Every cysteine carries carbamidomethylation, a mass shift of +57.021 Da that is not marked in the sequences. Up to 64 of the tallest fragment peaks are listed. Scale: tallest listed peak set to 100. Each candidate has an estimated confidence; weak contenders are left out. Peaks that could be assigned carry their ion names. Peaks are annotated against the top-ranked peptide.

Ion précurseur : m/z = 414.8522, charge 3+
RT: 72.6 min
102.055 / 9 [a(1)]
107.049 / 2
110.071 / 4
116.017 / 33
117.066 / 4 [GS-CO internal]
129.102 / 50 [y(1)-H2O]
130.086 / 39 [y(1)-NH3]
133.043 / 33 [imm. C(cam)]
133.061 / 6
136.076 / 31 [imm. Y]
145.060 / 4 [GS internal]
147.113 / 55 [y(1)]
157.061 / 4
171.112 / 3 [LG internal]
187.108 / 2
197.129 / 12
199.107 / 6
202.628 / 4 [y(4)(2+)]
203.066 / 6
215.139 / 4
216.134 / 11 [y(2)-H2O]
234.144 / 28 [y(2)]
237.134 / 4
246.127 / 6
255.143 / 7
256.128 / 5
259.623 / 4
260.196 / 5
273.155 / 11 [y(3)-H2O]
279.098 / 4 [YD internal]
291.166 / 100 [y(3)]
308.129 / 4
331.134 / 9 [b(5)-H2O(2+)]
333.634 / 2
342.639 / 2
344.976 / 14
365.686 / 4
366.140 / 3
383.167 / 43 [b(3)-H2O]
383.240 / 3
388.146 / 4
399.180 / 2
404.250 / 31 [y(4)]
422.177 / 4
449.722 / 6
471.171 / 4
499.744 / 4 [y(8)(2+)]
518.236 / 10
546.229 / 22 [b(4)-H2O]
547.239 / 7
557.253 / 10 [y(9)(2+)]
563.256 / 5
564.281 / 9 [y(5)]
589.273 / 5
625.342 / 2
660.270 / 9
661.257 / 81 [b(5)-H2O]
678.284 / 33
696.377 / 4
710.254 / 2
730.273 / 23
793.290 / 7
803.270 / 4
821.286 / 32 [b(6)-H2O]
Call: EN[Deamidated]RYDCLGSK, 99%
Modified residues: deamidation on N2
Monoisotopic mass: 1241.5347 Da
Error: +0.1 ppm
Matched intensity: 70%
Protein: Outer dense fiber protein 1 (ODF1, Q14990)
Taxon: Homo sapiens
Measured neutral mass: 1241.535 Da

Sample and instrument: Origin (species): Homo sapiens. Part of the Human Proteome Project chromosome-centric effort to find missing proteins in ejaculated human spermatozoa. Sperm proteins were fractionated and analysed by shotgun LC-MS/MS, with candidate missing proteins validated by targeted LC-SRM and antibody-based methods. Recorded for this sample: material: ejaculated spermatozoa. Protease used: trypsin. Acquired with HCD fragmentation.